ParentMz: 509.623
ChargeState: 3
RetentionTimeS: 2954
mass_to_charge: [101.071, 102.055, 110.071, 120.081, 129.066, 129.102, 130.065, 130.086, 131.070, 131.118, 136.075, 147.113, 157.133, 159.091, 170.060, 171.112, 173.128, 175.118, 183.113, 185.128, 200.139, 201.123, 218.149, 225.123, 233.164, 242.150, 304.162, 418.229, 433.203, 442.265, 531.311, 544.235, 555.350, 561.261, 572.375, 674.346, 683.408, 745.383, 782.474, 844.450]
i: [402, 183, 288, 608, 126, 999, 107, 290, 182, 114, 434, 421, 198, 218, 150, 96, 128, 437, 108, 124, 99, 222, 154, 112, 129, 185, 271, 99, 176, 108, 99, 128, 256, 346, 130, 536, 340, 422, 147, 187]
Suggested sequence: KLEALQVALQEER (prob. 99%)
Mods: none
Chemical formula: C66H115N19O22
Calculated monoisotopic mass: 1525.8464 Da
Intensity explained: 40%
Protein: Centrobin (Cntrob, Q8CB62)
Precursor neutral mass: 1525.847 Da
Order not fixed by the main ion series: K1-A4
Peak identities:
| m/z | ion |
|---|---|
| 175.12 | y1 |
| 304.16 | y2 |
| 433.20 | y3 |
| 561.26 | y4 |
| 674.35 | y5 |
| 745.38 | y6 |
| 844.45 | y7 |
| 442.27 | b4 |
| 555.35 | b5 |
| 683.41 | b6 |
| 782.47 | b7 |
| 544.24 | y4-NH3 |
| 101.07 | imm Q |
| 102.06 | imm E |

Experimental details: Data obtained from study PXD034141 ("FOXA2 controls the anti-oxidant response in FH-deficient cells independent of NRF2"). Organism of origin: Mus musculus. Recorded for this sample: strain: Fh1fl/fl cell line; material: cells; genotype: wild type (Fh1 floxed); time: 48 hours culture; extract: RIME immunoprecipitation, on-bead tryptic digest. For digestion, trypsin was used. The peptide ions were fragmented by HCD; the mass spectrometer was Q Exactive HF.